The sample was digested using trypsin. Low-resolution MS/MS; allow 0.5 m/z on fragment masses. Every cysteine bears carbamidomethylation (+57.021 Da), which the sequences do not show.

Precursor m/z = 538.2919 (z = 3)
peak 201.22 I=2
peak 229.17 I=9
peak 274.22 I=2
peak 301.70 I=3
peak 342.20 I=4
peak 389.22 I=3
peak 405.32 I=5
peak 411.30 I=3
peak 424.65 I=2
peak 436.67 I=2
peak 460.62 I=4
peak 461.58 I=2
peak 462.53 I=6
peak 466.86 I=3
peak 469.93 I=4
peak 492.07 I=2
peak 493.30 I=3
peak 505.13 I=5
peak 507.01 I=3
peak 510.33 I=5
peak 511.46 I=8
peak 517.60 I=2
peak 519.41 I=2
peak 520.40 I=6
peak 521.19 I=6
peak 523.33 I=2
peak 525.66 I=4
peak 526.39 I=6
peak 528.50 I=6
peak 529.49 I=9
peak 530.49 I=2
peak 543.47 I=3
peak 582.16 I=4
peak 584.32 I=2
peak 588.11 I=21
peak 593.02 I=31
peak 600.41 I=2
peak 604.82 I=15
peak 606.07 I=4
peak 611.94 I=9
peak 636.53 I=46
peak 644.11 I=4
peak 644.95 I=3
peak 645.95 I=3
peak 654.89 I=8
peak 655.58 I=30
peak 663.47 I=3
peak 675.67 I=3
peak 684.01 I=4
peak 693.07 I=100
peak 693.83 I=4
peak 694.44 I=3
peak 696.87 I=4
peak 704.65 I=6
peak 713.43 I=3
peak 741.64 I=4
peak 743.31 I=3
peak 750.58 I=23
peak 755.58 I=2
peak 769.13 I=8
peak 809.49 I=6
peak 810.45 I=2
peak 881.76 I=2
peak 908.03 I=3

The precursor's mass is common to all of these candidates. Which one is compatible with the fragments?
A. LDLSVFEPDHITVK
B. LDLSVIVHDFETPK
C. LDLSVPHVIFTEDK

A

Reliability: 0.99
Assigned peaks: [(201.22, "a2"), (229.17, "b2"), (342.20, "b3"), (405.32, "y7++"), (411.30, "b4-H2O"), (469.93, "y8++"), (543.47, "y9++"), (593.02, "y10++"), (636.53, "y11++"), (693.07, "y12++"), (694.44, "y6-H2O"), (750.58, "y13++"), (809.49, "y7"), (810.45, "y7 13C")]